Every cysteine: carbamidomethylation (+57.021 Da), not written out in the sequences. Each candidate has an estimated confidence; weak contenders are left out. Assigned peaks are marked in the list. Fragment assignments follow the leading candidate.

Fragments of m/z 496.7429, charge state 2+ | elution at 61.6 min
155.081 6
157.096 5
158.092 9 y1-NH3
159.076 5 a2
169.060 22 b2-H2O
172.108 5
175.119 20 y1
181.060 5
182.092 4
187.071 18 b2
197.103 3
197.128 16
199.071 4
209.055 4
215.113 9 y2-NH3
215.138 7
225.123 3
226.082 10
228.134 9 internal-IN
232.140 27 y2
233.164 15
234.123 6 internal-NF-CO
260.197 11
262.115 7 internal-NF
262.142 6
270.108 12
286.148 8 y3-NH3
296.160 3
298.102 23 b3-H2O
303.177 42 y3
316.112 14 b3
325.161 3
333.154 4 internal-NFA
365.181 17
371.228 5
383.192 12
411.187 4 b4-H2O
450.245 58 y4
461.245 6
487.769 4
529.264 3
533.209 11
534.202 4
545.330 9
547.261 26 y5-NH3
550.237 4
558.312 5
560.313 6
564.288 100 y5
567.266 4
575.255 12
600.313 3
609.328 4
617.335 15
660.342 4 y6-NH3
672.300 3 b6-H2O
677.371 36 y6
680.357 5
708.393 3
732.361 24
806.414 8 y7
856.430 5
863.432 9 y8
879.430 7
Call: EGEINFAGR
Conf.: 0.99
Could also be: n/a
Modified residues: none
Calculated mass: 991.4723 Da
Mass error: -1.1 ppm
Share of listed intensity explained: 62%
Backbone bonds with an ion: 8 of 8
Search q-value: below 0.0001
Source protein: Peptide/nickel/opine uptake family ABC transporter, ATP-binding protein (SPO2998, Q5LP52)
Taxon: Ruegeria pomeroyi
Measured neutral mass: 991.471 Da

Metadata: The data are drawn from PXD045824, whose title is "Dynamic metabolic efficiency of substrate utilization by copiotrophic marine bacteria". The study covers Alteromonas macleodii and Ruegeria pomeroyi DSS-3. Recorded for this sample: strain: DSS-3; material: cells; medium: acetate. The digesting enzyme was trypsin. Acquisition was done on Orbitrap Fusion.